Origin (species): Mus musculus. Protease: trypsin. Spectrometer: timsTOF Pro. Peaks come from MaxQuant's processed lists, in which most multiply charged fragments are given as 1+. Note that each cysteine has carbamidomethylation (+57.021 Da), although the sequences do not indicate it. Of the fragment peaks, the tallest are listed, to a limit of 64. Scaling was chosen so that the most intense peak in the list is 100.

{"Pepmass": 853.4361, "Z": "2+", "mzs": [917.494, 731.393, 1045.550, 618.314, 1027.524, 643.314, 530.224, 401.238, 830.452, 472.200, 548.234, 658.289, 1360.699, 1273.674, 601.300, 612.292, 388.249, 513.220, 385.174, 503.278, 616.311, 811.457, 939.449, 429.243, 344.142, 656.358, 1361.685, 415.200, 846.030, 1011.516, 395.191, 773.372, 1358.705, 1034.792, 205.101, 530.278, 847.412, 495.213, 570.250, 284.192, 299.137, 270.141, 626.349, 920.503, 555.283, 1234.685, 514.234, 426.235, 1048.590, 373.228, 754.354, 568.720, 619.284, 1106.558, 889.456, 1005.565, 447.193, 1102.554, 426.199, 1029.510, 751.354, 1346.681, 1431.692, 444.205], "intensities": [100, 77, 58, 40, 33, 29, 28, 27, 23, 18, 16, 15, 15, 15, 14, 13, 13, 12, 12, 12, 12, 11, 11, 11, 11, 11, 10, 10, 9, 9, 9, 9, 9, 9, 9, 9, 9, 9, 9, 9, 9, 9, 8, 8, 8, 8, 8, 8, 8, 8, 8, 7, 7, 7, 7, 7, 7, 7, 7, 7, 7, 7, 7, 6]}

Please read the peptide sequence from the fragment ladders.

For precursor m/z 853.4361 and charge 2+: neutral mass 1704.858 Da.

The y-ion series, read from the C-terminus, with a start of 19.018 (water plus a proton):
y ion 388.249: +369.231 = a stretch that the mass alone does not identify
y ion 503.278: +115.029 = D
y ion 618.314: +115.036 = D
y ion 731.393: +113.079 = L/I
y ion 830.452: +99.059 = V
y ion 917.494: +87.042 = S
y ion 1045.550: +128.056 = Q
y ion 1273.674: +228.124 = a gap (could be D + L/I, or E + V, in either order)
y ion 1360.699: +87.025 = S
The last y ion falls 345.17 short of MH+, which corresponds to a stretch that the mass alone does not identify

b series, read from the N-terminus, starting from a proton (1.007):
b ion 548.234: +547.227 = a stretch that the mass alone does not identify
b ion 1431.692: +883.458 = a stretch that the mass alone does not identify
Last b ion to whole peptide (MH+, less water): 256.16 = a gap (could be K + Q, in either order)

b 548.234 plus y 1273.674 differs from the neutral mass plus two protons by 115.04 = D
b 548.234 plus y 1045.550 differs from the neutral mass plus two protons by 113.09 = L/I
b 1431.692 plus y 388.249 differs from the neutral mass plus two protons by 113.07 = L/I

Together the steps give [345.17]SDLQSVLDDL[256.16], with each open stretch written as its mass. Any L could be I.

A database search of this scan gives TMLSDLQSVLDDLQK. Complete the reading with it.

345.17 = TML (calculated 345.172)
256.16 = QK (calculated 256.154)
The whole peptide comes to 1704.860 Da, against 1704.858 measured.

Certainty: 0.99
Annotation:
- 205.101: a2+
- 344.142: int. LDD
- 388.249: y3+
- 415.200: b4-H2O+
- 444.205: int. SDLQ
- 447.193: int. MLSD
- 472.200: int. DDLQ
- 503.278: y4+
- 530.224: b5-H2O+
- 548.234: b5+
- 618.314: y5+
- 643.314: b6-H2O+
- 731.393: y6+
- 830.452: y7+
- 917.494: y8+
- 1027.524: y9-H2O+
- 1045.550: y9+
- 1273.674: y11+
- 1360.699: y12+
- 1431.692: b13+